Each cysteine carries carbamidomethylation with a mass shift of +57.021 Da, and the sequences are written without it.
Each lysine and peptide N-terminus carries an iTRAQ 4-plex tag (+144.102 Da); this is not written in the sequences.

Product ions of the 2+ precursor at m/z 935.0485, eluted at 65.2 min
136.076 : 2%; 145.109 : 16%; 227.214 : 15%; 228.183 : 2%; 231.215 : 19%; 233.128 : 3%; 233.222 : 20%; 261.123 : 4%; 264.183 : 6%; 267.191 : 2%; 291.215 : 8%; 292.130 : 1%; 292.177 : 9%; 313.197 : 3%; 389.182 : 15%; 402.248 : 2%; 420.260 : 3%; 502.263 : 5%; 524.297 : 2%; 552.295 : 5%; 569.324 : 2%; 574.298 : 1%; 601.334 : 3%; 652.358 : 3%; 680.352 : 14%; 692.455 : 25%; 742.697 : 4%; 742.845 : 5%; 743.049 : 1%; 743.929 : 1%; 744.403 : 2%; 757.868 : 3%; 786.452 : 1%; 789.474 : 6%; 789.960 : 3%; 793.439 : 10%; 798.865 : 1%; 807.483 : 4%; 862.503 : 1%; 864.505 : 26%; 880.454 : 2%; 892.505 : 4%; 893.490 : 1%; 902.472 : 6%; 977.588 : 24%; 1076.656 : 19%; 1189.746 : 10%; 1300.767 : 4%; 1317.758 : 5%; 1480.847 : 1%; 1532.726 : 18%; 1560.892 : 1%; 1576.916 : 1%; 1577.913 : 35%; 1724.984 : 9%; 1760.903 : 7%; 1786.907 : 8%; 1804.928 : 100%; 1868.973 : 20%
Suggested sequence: FPYQIVIGDKEK
Assignment confidence: 0.99
PTMs: only the fixed ones | Monoisotopic mass: 1868.0773 Da | Share of listed intensity explained: 51% | Species: Neisseria gonorrhoeae | Order not shown by the fragments: P2-Y3
Peak identities:
- imm Y, 136.08
- intact tag, 145.11
- int. PY-CO, 233.13
- int. PY, 261.12
- a1, 264.18
- y1, 291.22
- int. YQ, 292.13
- b1, 292.18
- int. PYQ, 389.18
- y2-H2O, 402.25
- y2, 420.26
- int. PYQI, 502.26
- a3, 524.30
- b3, 552.30
- int. GDKE, 574.30
- int. PYQIV, 601.33
- a4, 652.36
- b4, 680.35
- y3, 692.46
- y4-H2O, 789.47
- b5, 793.44
- y4, 807.48
- y5, 864.51
- b6, 892.51
- y6, 977.59
- y7, 1076.66
- y8, 1189.75
- y9-NH3, 1300.77
- y11, 1577.91

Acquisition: The sample under study is from Neisseria gonorrhoeae. Digestion of the proteins employed trypsin. The mass spectrometer used for acquisition was Q Exactive.